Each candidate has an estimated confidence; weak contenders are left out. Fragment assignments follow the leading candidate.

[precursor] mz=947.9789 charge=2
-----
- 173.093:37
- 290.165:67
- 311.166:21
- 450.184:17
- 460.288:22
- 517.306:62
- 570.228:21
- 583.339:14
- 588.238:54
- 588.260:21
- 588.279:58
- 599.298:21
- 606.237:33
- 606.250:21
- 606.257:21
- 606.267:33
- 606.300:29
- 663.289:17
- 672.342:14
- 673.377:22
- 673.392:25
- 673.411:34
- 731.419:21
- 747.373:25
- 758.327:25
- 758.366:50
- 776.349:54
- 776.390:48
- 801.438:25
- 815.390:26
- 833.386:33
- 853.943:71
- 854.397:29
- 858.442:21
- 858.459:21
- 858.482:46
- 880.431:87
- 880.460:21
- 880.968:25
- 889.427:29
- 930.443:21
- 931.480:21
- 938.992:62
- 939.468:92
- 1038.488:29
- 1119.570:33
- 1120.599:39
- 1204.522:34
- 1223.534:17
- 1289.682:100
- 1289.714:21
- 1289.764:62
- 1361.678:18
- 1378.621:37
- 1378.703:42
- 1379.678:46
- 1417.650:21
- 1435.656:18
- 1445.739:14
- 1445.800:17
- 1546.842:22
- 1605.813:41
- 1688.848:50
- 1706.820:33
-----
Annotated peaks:
517.306 y_6
673.392 y_8
801.438 y_10
858.459 y_11
1119.570 y_14
1289.682 y_16
1445.800 y_18
1546.842 y_19
606.257 b_7
663.289 b_8
776.349 b_9
833.386 b_10
1378.621 b_17
1435.656 b_18
1706.820 b_21
588.238 b_7-H2O
1204.522 b_15-H2O
1417.650 b_18-H2O
939.468 precursor-NH3(2+)
Putative peptide: GSM(+15.99)GTGVGLGGFGGAGVGGITAV (confident)
Chemical formula: C80H131N23O28S; Theoretical neutral mass: 1893.9255 Da; Protein's organism: Mus musculus; Peptide ends: one end was not made by the enzyme; Stretches of unproven order: G1-G4, G6-V7, G11-F12, G14-A15, G16-V17, G19-T21, A22-V23

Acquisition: Biological source: Mus musculus. The protease here was trypsin. The spectra were recorded on TripleTOF 5600.